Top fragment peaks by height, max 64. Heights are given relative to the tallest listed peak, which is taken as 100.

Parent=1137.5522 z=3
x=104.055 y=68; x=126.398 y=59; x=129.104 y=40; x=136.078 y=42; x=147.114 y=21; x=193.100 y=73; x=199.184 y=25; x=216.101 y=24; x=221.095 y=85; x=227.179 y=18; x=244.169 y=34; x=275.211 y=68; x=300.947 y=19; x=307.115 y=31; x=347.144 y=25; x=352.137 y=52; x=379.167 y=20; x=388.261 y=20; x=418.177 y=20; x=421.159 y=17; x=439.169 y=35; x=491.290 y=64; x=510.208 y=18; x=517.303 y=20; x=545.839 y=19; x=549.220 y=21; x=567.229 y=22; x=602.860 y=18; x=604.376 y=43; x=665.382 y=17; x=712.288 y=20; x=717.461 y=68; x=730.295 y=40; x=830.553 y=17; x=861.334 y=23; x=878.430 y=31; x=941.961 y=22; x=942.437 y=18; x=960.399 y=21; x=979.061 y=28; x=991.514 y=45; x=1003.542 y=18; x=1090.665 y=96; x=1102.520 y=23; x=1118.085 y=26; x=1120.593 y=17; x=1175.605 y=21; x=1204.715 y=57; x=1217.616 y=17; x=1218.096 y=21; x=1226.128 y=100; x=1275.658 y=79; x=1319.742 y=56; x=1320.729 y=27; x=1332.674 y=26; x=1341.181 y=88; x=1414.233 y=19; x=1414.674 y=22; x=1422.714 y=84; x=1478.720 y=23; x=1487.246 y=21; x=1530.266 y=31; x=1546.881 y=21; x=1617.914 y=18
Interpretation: GYMSQYMVTDNDKMEANLDNPYILITDKK (confidence 0.99)
Molecular formula: C148H232N36O50S3
Calculated mass: 3409.5880 Da
Intensity explained: 76%
Bond coverage: 21 of 28
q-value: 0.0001
Neutral mass: 3409.635 Da
Order not fixed by the main ion series: G1-Y2, N11-D12, K13-E15, N17-L18, P21-Y22, T26-D27
Fragment annotation: y(21)^2 = 1226.128, y(9) = 1090.665, y(23)^2 = 1341.181, b(2) = 221.095, y(24)^2 = 1422.714, y(22)^2 = 1275.658, a(2) = 193.100, Imm-M = 104.055, y(6) = 717.461, y(2) = 275.211, y(4) = 491.290, y(10) = 1204.715, y(11) = 1319.742, b(3) = 352.137, y(5) = 604.376, Imm-Y = 136.078, b(6) = 730.295, y(1)-H2O = 129.104, b(4) = 439.169, y(26)^2 = 1530.266, y(23)-NH3^2 = 1332.674, y(19)^2 = 1118.085, internal IL-CO = 199.184, internal MSQ = 347.144, internal SQ = 216.101, b(7) = 861.334, b(5) = 567.229, y(13) = 1546.881, y(20)^2 = 1175.605, b(8) = 960.399, y(1) = 147.114, b(5)-H2O = 549.220, b(6)-H2O = 712.288, internal SQY = 379.167, y(9)^2 = 545.839, internal IL = 227.179, internal YMSQ = 510.208, y(10)^2 = 602.860, y(14) = 1617.914, y(17)^2 = 1003.542, y(21)-NH3^2 = 1217.616, b(4)-H2O = 421.159, y(7) = 830.553

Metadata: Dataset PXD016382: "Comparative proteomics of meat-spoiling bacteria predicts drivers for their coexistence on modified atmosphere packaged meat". Conditions of this sample: material: bacterial cells; medium: meat simulation medium; time: exponential growth phase. Protein digestion was performed with trypsin. Acquired on Q Exactive HF-X with HCD.